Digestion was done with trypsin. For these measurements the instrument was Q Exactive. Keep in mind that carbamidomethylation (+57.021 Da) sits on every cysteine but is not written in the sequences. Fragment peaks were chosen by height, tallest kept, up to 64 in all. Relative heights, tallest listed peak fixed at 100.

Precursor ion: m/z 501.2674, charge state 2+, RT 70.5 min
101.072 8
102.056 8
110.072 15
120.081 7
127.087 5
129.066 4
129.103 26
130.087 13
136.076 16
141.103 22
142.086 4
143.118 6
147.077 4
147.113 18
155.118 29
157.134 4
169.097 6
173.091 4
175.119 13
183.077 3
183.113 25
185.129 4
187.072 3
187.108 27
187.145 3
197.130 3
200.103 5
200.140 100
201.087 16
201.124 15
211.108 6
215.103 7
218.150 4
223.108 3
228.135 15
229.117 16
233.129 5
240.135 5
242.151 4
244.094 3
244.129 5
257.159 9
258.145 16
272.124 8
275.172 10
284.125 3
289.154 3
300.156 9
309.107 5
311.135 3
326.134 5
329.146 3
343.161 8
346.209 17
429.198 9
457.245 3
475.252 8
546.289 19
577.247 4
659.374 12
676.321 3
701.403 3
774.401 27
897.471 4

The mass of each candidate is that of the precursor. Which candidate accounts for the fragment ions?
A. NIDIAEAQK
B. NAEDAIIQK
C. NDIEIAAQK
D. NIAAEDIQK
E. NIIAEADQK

A: NIDIAEAQK. Matched b and y fragment ions: 9 for A, 2 for B, 5 for C, 4 for D and 4 for E.

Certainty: 99%
Peak labels: 147.113 is y1; 275.172 is y2; 346.209 is y3; 475.252 is y4; 546.289 is y5; 659.374 is y6; 774.401 is y7; 228.135 is b2; 343.161 is b3; 129.103 is y1-H2O; 130.087 is y1-NH3; 257.159 is y2-H2O; 258.145 is y2-NH3; 457.245 is y4-H2O; 211.108 is b2-NH3; 326.134 is b3-NH3; 200.140 is a2; 157.134 is IA-CO internal; 173.091 is AE-CO internal; 183.077 is AE-H2O internal; 185.129 is IA internal; 200.103 is AQ internal; 201.087 is AE internal; 201.124 is ID-CO internal; 229.117 is ID internal; 272.124 is AEA internal; 300.156 is DIA internal; 311.135 is EAQ-H2O internal; 329.146 is EAQ internal; 429.198 is DIAE internal; 101.072 is immonium Q; 102.056 is immonium E